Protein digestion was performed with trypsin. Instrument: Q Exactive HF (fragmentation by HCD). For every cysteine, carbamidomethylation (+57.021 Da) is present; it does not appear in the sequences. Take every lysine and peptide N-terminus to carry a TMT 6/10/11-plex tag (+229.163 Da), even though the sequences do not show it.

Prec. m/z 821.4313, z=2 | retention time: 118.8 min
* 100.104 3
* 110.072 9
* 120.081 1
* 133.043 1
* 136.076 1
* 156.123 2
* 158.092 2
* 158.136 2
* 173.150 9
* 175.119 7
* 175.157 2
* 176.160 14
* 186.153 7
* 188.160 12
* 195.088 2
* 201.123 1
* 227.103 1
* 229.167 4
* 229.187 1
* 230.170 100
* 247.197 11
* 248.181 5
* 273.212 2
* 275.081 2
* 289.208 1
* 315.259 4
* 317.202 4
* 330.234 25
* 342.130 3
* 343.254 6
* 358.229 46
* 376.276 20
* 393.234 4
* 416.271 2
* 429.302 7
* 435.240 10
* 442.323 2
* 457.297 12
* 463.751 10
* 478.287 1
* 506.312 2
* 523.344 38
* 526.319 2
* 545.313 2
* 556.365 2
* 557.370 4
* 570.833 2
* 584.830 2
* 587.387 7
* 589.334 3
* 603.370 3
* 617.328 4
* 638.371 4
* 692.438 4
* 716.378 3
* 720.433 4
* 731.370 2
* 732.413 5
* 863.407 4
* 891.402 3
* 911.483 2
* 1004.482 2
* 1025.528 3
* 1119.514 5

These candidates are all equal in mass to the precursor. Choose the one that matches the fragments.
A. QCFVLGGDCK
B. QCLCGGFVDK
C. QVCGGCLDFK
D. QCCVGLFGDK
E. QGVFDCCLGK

C; QVCGGCLDFK.

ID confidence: 99%
Peaks accounted for:
whole tag: 230.17
b1: 358.23
y2: 523.34
a1: 330.23
y1: 376.28
b2: 457.30
a2: 429.30
b8: 1119.51
b3: 617.33
a6: 863.41
y3: 638.37
a3: 589.33
b6: 891.40
y7: 1025.53
internal CGG: 275.08
b7: 1004.48
y5: 911.48
b5: 731.37
Imm-F: 120.08
Imm-C(cam): 133.04